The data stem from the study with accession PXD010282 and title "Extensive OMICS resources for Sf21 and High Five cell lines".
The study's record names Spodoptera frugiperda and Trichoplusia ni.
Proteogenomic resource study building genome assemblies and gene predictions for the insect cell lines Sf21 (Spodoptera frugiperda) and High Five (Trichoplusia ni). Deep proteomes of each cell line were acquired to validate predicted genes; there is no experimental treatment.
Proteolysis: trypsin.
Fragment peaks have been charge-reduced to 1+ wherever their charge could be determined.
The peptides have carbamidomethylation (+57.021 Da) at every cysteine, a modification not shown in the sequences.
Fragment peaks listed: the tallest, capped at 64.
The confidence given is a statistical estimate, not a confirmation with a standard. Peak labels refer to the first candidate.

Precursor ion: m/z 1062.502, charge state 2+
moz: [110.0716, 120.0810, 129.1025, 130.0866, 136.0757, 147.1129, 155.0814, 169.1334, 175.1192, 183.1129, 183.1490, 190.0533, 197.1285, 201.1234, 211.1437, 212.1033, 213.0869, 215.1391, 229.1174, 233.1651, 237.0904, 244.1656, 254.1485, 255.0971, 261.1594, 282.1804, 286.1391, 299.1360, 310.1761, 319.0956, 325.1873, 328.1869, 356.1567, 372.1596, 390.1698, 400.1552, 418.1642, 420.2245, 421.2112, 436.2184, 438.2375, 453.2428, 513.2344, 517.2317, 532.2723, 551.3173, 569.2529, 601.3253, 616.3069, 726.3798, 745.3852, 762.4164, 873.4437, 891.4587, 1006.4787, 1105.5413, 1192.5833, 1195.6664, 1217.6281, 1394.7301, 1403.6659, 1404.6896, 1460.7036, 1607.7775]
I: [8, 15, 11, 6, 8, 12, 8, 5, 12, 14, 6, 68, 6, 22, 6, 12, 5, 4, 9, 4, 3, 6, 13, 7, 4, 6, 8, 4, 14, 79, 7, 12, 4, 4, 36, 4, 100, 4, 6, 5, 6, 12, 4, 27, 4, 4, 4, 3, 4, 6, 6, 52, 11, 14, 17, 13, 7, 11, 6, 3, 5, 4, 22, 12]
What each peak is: 147.1129 [y_1 +K] | 310.1761 [y_2 +Y] | 438.2375 [y_3 +Q] | 551.3173 [y_4 +L] | 762.4164 [y_6 +PN] | 891.4587 [y_7 +E] | 1006.4787 [y_8 +D] | 1105.5413 [y_9 +V] | 1192.5833 [y_10 +S] | 1403.6659 [y_12 +PN] | 1460.7036 [y_13 +G] | 1607.7775 [y_14 +F] | 190.0533 [b_1 +(+42.01)-M(+15.99)] | 319.0956 [b_2 +E] | 418.1642 [b_3 +V] | 517.2317 [b_4 +V] | 129.1025 [y_1-18] | 130.0866 [y_1-17] | 420.2245 [y_3-18] | 421.2112 [y_3-17] | 745.3852 [y_6-17] | 873.4437 [y_7-18] | 255.0971 [b_2-64] | 400.1552 [b_3-18] | 390.1698 [a_3] | 155.0814 [int GP] | 201.1234 [int EV-28] | 212.1033 [int PN] | 229.1174 [int EV] | 299.1360 [int PNS] | 325.1873 [int PNL] | 328.1869 [int EVV] | 356.1567 [int GPNS] | 453.2428 [int PNLQ] | 513.2344 [int PNSVD] | 616.3069 [int PNLQY] | 120.0810 [immonium F] | 136.0757 [immonium Y] | 1404.6896 [y_12 13C]
ID: (+42.01)-M(+15.99)EVVFGPNSVDEPNLQYK
Certainty: confident
PTMs: acetylation on the N-terminus and oxidation on M1 | Elemental formula: C94H142N22O32S | Calculated mass: 2122.9881 Da | Matched intensity: 81% | Backbone bonds with an ion: 15 of 17 | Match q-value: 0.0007 | Precursor neutral mass: 2122.989 Da | Order taken from the database: P7-N8, P13-N14